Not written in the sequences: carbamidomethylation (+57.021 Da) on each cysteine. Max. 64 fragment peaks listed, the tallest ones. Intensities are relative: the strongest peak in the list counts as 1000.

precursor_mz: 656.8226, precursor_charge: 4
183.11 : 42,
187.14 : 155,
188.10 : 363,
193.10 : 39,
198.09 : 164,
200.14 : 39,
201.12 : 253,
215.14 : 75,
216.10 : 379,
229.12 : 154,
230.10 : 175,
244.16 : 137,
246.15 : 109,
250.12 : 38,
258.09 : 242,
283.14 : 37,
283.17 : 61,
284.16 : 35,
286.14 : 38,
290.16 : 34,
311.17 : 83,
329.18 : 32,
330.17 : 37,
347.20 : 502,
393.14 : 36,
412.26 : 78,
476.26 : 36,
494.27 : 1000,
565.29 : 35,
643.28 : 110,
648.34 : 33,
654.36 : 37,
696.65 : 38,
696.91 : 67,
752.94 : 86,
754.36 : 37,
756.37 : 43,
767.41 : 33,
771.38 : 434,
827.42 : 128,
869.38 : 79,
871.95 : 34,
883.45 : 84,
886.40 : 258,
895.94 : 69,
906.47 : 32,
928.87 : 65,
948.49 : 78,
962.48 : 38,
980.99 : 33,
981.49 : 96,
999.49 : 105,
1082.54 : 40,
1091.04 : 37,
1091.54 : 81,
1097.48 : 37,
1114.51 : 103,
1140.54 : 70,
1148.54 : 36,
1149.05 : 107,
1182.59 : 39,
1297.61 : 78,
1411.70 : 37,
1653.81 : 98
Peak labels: 183.11 = int(SI-H2O) | 187.14 = int(TL-CO) | 188.10 = a2 | 198.09 = b2-H2O | 201.12 = int(SI) | 215.14 = int(TL) | 216.10 = b2 | 229.12 = int(LD) | 246.15 = y2 | 286.14 = int(LDG) | 311.17 = b3-H2O | 329.18 = b3 | 330.17 = y3-NH3 | 347.20 = y3 | 393.14 = int(DNY) | 476.26 = y4-H2O | 494.27 = y4 | 754.36 = y6-NH3 | 771.38 = y6 | 827.42 = y13^2 | 869.38 = y7-NH3 | 886.40 = y7 | 895.94 = y14^2 | 980.99 = y16^2 | 999.49 = y8 | 1082.54 = y18-NH3^2 | 1091.04 = y18^2 | 1091.54 = y18^2 13C | 1097.48 = y9-NH3 | 1114.51 = y9 | 1148.54 = y19^2 | 1297.61 = y11-NH3 | 1653.81 = y13
Call: NTLDGYGIHPK[GG]SIDLDNYFTAR, 99%
PTMs: a diglycine remnant of ubiquitin on K11
Chemical formula: C116H174N32O38
Error: -2.0 ppm
Cleavages seen: 13 of 21
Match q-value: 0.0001
Protein's organism: Mus musculus
Stretches of unproven order: N1-T2, G5-Y6, G7-I8, P10-I13, N17-Y18, A21-R22

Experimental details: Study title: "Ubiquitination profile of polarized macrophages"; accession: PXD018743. Source species: Mus musculus. Sample conditions: material: macrophages; treatment: lipopolysaccharide; extract: K-ε-GG ubiquitin remnant peptide enrichment. Protein cleavage by trypsin. The measurements used Q Exactive as the mass spectrometer and HCD for fragmentation.